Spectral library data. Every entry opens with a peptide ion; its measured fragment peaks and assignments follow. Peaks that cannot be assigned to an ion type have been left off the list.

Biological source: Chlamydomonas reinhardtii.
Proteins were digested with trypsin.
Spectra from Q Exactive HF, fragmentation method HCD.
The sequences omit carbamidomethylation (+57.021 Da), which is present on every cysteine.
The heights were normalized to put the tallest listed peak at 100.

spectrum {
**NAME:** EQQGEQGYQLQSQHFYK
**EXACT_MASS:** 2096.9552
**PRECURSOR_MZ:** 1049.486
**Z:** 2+
{101.0715, 41} = immonium Q
{129.1025, 21} = y1-H2O+
{136.0759, 22} = immonium Y
{147.1125, 33} = y1+
{240.0973, 100} = b2-H2O+
{258.1076, 48} = b2+
{310.1775, 33} = y2+
{315.1290, 49} = int. QGE
{368.1555, 58} = b3-H2O+
{425.1792, 50} = b4-H2O+
{426.1650, 25} = b4-NH3+
{457.2445, 41} = y3+
{594.3026, 39} = y4+
{705.3262, 21} = y5-NH3+
{739.2962, 21} = b7-H2O+
{809.3881, 38} = y6+
{937.4541, 28} = y7+
{1178.5804, 25} = y9+
}
Posterior probability: 99%

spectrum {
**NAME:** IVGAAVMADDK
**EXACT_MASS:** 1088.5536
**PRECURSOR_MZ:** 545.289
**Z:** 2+
{104.0532, 4} = immonium M
{129.0661, 2} = int. GA
{129.1022, 4} = y1-H2O+
{143.0817, 2} = int. AA
{143.1177, 3} = int. AV-CO
{147.1126, 5} = y1+
{157.0968, 2} = int. VG
{171.1138, 2} = int. AV
{185.1649, 100} = a2+
{200.1028, 5} = int. GAA
{213.1596, 22} = b2+
{228.1339, 2} = int. VGA
{262.1395, 5} = y2+
{270.1809, 5} = b3+
{299.1718, 6} = int. VGAA
{377.1657, 4} = y3+
{433.1369, 1} = int. MADD
{448.2023, 4} = y4+
{579.2437, 9} = y5+
{678.3075, 4} = y6+
{749.3430, 2} = y7+
{820.3911, 7} = y8+
{877.4177, 91} = y9+
{976.4873, 13} = y10+
}
Posterior probability: 90%

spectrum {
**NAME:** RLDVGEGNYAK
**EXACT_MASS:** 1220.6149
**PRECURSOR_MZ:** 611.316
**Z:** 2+
{129.1023, 49} = y1-H2O+
{130.0862, 30} = y1-NH3+
{136.0757, 100} = immonium Y
{147.1127, 55} = y1+
{200.1399, 7} = y2-H2O+
{218.1499, 32} = y2+
{381.2123, 7} = y3+
{385.2187, 22} = b3+
{484.2917, 7} = b4+
{502.7453, 6} = b9++
{541.3115, 6} = b5+
{552.2792, 6} = y5+
{602.8030, 8} = precursor-NH3++
{603.3059, 10} = precursor-NH3++ isotope
{670.3532, 18} = b6+
{727.3707, 14} = b7+
{824.3953, 5} = b8-NH3+
{837.4130, 7} = y8+
{841.4153, 61} = b8+
{976.4866, 22} = a9+
{1004.4829, 23} = b9+
{1047.5175, 15} = y10-H2O+
{1075.5198, 16} = b10+
}
Posterior probability: 99%

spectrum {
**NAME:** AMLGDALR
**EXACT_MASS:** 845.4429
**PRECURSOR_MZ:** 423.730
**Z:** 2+
{104.0533, 13} = immonium M
{143.1180, 3} = int. LG-CO
{157.1336, 14} = int. AL-CO
{158.0926, 6} = y1-NH3+
{171.1130, 5} = int. LG
{175.0900, 100} = a2+
{175.1189, 41} = y1+
{185.1284, 6} = int. AL
{203.0849, 45} = b2+
{244.0930, 8} = int. GDA
{271.1783, 7} = y2-NH3+
{286.1396, 4} = int. LGD
{342.2163, 3} = y3-NH3+
{357.1758, 7} = int. LGDA
{359.2400, 48} = y3+
{474.2674, 13} = y4+
{514.2622, 3} = y5-NH3+
{531.2889, 83} = y5+
{627.3425, 3} = y6-NH3+
{644.3724, 95} = y6+
{775.4109, 4} = y7+
}
Posterior probability: 99%

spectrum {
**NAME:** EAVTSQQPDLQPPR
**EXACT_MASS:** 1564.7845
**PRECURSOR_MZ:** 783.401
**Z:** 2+
{101.0714, 11} = immonium Q
{171.0766, 6} = int. TS-H2O
{173.0924, 12} = a2+
{173.1281, 5} = int. VT-CO
{175.1187, 16} = y1+
{183.0781, 8} = b2-H2O+
{189.0869, 4} = int. TS
{201.0873, 46} = b2+
{201.1240, 9} = int. VT
{216.0978, 8} = int. SQ
{257.1235, 8} = int. QQ
{282.1447, 8} = b3-H2O+
{299.1357, 5} = int. TSQ-H2O
{300.1547, 12} = b3+
{317.1462, 4} = int. TSQ
{344.1559, 5} = int. SQQ
{351.2133, 4} = y3-H2O+
{352.1955, 9} = y3-NH3+
{369.2243, 68} = y3+
{383.1932, 16} = b4-H2O+
{401.2031, 8} = b4+
{445.2032, 6} = int. TSQQ
{454.2297, 4} = int. QPDL
{466.7518, 3} = y8-H2O++
{470.2254, 6} = b5-H2O+
{497.2881, 9} = y4+
{531.2747, 3} = y9-NH3++
{598.2816, 3} = b6-H2O+
{610.3690, 22} = y5+
{725.3875, 5} = y6+
{726.3446, 4} = b7-H2O+
{744.3511, 3} = b7+
{822.4464, 100} = y7+
{932.4891, 5} = y8-H2O+
{933.4755, 8} = y8-NH3+
{950.5063, 21} = y8+
{1061.5404, 6} = y9-NH3+
{1078.5635, 13} = y9+
{1165.5974, 21} = y10+
{1266.6412, 21} = y11+
}
Posterior probability: 99%

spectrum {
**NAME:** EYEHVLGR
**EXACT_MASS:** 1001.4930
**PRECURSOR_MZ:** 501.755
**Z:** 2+
{102.0554, 32} = a1+
{110.0716, 89} = immonium H
{136.0758, 32} = immonium Y
{158.0923, 20} = y1-NH3+
{175.1191, 100} = y1+
{232.1405, 38} = y2+
{265.1180, 83} = a2+
{291.1793, 70} = y5++
{293.1139, 12} = b2+
{345.2246, 92} = y3+
{346.6961, 16} = y6-H2O++
{444.2926, 87} = y4+
{492.7467, 31} = precursor-H2O++
{541.2017, 25} = b4-H2O+
{581.3523, 58} = y5+
{710.3978, 36} = y6+
}
Posterior probability: 99%